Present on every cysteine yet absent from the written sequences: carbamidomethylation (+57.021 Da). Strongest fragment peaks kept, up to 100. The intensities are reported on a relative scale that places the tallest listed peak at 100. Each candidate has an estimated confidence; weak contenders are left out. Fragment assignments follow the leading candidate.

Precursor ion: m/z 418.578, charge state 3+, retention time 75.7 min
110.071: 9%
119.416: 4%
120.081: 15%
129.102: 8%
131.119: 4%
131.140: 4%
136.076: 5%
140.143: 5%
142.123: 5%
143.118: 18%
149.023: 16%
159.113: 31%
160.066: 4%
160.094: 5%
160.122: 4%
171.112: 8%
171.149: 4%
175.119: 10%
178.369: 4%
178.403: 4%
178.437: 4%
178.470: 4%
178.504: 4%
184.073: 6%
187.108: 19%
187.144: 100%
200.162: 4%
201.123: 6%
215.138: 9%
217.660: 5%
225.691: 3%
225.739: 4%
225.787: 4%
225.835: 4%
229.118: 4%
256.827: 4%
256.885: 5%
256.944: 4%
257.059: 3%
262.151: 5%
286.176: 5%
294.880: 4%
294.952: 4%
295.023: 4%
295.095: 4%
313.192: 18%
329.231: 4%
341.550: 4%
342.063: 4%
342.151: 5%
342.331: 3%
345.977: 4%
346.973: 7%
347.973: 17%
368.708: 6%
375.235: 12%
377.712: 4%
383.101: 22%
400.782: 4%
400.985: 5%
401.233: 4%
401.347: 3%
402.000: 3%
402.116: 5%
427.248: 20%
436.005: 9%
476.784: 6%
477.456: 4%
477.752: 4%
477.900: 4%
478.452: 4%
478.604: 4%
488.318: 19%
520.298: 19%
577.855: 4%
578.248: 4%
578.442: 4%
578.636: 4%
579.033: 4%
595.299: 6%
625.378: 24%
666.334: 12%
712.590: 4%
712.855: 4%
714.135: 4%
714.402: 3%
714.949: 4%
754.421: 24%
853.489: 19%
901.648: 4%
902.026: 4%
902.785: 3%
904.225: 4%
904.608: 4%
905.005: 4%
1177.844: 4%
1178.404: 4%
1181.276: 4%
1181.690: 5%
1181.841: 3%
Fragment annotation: 110.071 immonium H; 175.119 y1+; 187.144 a2+; 215.138 b2+; 262.151 y2+; 286.176 internal-SVV; 313.192 y5++; 368.708 y6-H2O++; 375.235 y3+; 377.712 y6++; 427.248 y7++; 476.784 y8++; 488.318 y4+; 520.298 y9++; 625.378 y5+; 754.421 y6+; 853.489 y7+
Putative peptide: TLSVVEHLISR
P(correct): 99%
PTMs: none
Backbone bonds with an ion: 9 of 10
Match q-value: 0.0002
Observed mass: 1252.712 Da

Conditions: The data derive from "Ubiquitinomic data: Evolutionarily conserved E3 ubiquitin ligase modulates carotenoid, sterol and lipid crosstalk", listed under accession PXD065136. The sample comes from Phaffia rhodozyma. Sample details: strain: CBS 6938; material: cells; time: 12 h culture; extract: K-ε-GG ubiquitin remnant peptide enrichment. Proteins were proteolysed with trypsin. Instrument: Q Exactive HF-X; fragmentation: HCD.